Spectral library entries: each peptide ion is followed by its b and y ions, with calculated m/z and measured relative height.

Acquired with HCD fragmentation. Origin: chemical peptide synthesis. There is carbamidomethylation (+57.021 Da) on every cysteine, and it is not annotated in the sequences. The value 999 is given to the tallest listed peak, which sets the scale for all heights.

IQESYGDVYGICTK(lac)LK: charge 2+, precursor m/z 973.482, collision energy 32
242.150:999 b2
371.193:417 b3
147.113:398 y1
891.497:256 y7
260.197:183 y2
460.313:176 y3
1325.677:142 y11
458.225:131 b4
744.874:128 y12^2
561.361:127 y4
793.336:62 b7
621.288:56 b5
843.888:32 b14^2
1225.573:21 b11
892.405:18 b8
678.309:9 b6
1112.490:6 b10

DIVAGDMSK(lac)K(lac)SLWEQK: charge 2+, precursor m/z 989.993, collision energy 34
229.118:999 b2
590.293:501 y4
328.187:490 b3
790.409:461 y6
990.525:329 y7
1277.674:239 y9
404.214:193 y3
1580.762:178 y12
275.171:158 y2
147.113:151 y1
703.377:149 y5
1651.800:137 y13
1408.714:129 y10
1190.642:121 y8
1523.741:57 y11
571.272:51 b6
399.224:49 b4

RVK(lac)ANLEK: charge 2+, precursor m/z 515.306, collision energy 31
147.113:999 y1
883.500:743 b7
641.373:669 b5
754.457:613 b6
276.155:306 y2
377.732:227 b6^2
456.293:140 b3
527.330:134 b4
321.190:126 b5^2
264.169:68 b4^2
389.239:62 y3
574.320:48 y5
503.282:44 y4
256.177:42 b2
774.436:17 y6
442.253:12 b7^2
252.145:2 y4^2
873.504:1 y7

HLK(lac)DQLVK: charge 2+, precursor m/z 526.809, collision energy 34
246.181:999 y2
147.113:560 y1
251.150:455 b2
566.293:91 b4
807.436:49 b6

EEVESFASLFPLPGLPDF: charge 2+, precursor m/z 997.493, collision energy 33
378.166:999 y3
645.324:435 y6
281.113:159 y2
259.092:120 b2
358.161:72 b3
491.250:54 y4
855.461:47 y8
1002.529:44 y9
574.235:40 b5
487.203:36 b4
721.304:28 b6
166.086:26 y1
792.341:24 b7
879.373:22 b8
758.408:19 y7
992.457:14 b9
548.271:9 y5
1139.526:5 b10

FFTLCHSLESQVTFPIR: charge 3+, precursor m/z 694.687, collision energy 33
633.372:999 y5
732.440:517 y6
385.256:408 y3
532.324:357 y4
947.531:245 y8
175.119:245 y1
295.144:245 b2
1276.690:203 y11
1076.573:164 y9
860.499:135 y7
1135.524:127 b9
1189.658:98 y10
1006.482:96 b8
396.192:95 b3
707.378:84 y12^2
1413.749:79 y12
894.459:72 y15^2
787.393:68 y13^2
893.397:47 b7
288.203:40 y2
611.782:34 b10^2
1350.615:33 b11

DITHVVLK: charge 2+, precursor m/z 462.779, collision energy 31
147.113:999 y1
696.440:716 y6
348.724:542 y6^2
665.362:420 b6
229.118:406 b2
566.293:402 b5
260.197:337 y2
595.393:235 y5
467.225:175 b4
298.200:165 y5^2
458.334:156 y4
405.266:152 y7^2
359.265:148 y3
330.166:89 b3
778.446:57 b7
333.184:23 b6^2

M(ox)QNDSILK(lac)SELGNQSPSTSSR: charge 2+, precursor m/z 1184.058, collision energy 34
1349.629:999 y13
634.315:943 y6
1020.470:779 y10
1549.745:622 y14
1662.829:455 y15
175.119:439 y1
1133.555:403 y11
963.449:335 y9
505.171:301 b4
721.348:295 y7
349.183:178 y3

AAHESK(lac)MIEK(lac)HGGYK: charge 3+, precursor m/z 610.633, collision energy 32
890.437:999 y7
761.394:786 y6
280.140:784 b3
424.219:740 y4
147.113:697 y1
561.278:679 y5
827.372:631 b7
696.331:628 b6
1003.521:536 y8
348.669:490 b6^2
381.201:449 y6^2
281.143:351 y5^2
409.183:303 b4
844.409:281 y13^2
775.880:257 y12^2
1069.498:216 b9
940.456:198 b8
711.358:195 y11^2
143.081:191 b2
1134.561:188 y9
496.215:158 b5
502.264:153 y8^2
445.722:139 y7^2
310.176:135 y2
842.393:121 b14^2
760.862:120 b13^2
667.842:112 y10^2
414.189:106 b7^2
567.784:102 y9^2
367.198:90 y3
703.840:87 b11^2
1269.614:43 b10
248.611:19 b5^2
1421.709:19 y11
470.731:17 b8^2
1334.677:7 y10

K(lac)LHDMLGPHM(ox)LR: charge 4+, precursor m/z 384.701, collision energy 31
175.119:999 y1
363.689:510 y6^2
283.650:493 b4^2
335.179:481 y5^2
435.238:269 y3
420.231:264 y7^2
697.334:257 b5
566.293:252 b4
445.894:182 y11^3
314.207:181 b2
288.203:176 y2
451.266:160 b3
726.372:156 y6
543.265:126 y9^2
572.297:125 y4
611.795:112 y10^2
482.750:108 b8^2
286.652:105 y4^2
226.137:89 b3^2
434.223:62 b7^2
408.199:54 y10^3
242.795:50 y6^3
867.439:42 b7
485.752:38 y8^2
1085.523:35 y9
810.418:28 b6
970.496:21 y8

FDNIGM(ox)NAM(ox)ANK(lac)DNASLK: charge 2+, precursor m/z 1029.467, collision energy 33
377.146:999 b3
1032.532:571 y9
961.495:516 y8
347.229:428 y3
647.336:412 y6
1179.567:411 y10
532.309:408 y5
847.452:328 y7
418.266:274 y4
260.197:270 y2
1250.604:266 y11
263.103:245 b2
147.113:241 y1

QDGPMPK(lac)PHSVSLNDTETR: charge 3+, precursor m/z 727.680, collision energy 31
826.916:999 y14^2
1355.655:599 y12
678.331:489 y12^2
244.093:284 b2
935.443:281 y8
506.257:257 y4
969.473:242 y17^2
276.167:239 y2
1121.543:237 y10
735.327:211 y6
175.119:207 y1
629.805:179 y11^2
1034.511:173 y9
892.436:142 y15^2
848.411:128 y7
778.389:124 y13^2
940.962:104 y16^2
1026.986:101 y18^2
301.114:101 b3
621.284:78 y5
1258.602:64 y11
405.209:28 y3
1652.824:21 y14
529.208:15 b5
826.376:13 b7
1555.771:8 y13
424.709:8 y7^2
923.429:6 b8
1060.488:6 b9
398.167:6 b4
253.632:5 y4^2
530.748:5 b9^2
780.877:4 b14^2
368.167:2 y6^2